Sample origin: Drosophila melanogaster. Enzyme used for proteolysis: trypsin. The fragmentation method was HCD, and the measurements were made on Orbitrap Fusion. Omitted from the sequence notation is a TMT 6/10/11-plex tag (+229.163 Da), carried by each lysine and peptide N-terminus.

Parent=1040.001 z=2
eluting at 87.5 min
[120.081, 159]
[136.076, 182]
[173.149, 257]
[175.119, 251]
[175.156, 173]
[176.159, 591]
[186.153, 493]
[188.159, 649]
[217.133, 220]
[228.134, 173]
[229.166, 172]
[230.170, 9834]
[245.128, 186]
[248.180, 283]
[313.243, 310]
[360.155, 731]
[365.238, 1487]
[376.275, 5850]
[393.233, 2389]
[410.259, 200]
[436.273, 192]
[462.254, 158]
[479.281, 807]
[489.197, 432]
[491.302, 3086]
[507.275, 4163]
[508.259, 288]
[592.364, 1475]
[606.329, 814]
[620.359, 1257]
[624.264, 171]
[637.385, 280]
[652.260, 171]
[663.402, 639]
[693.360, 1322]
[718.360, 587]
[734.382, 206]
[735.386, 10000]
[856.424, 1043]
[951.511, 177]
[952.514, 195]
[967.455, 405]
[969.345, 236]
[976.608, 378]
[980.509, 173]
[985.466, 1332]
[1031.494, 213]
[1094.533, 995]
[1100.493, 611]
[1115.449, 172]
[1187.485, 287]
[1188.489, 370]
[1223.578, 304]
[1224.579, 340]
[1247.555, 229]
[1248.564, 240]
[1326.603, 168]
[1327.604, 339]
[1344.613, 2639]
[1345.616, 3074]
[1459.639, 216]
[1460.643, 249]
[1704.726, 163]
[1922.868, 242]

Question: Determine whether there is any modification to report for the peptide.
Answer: The answer is no.

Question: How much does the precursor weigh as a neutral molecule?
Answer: The calculation (m/z − 1.00728) × 2 returns 2077.987 Da.

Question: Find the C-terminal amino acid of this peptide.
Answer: It is lysine (K).

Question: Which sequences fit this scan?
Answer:
1. YNLDPFDEYSDDK (confident, 99%)

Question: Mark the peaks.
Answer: y(1) 376.275, y(2) 491.302, y(3) 606.329, y(4) 693.360, y(5) 856.424, y(6) 985.466, y(7) 1100.493, y(8) 1247.555, y(9) 1344.613, y(10) 1459.639, b(1) 393.233, b(2) 507.275, b(3) 620.359, b(4) 735.386, b(7) 1094.533, b(8) 1223.578, y(6)-H2O 967.455, y(9)-H2O 1326.603, b(4)-NH3 718.360, a(1) 365.238, a(2) 479.281, a(3) 592.364, p-NH3²⁺ 1031.494, int PF-CO 217.133, int NL 228.134, int PF 245.128, int DPF 360.155, int PFDE 489.197, int PFDEY 652.260, F immonium 120.081, Y immonium 136.076, intact tag 230.170, b(8) 13C 1224.579, y(8) 13C 1248.564, y(9) 13C 1345.616, y(10) 13C 1460.643

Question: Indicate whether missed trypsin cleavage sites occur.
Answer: There are none.

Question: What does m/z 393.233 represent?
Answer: m/z 393.233 is identified as b(1), representing the first residue (Y), charge 1+.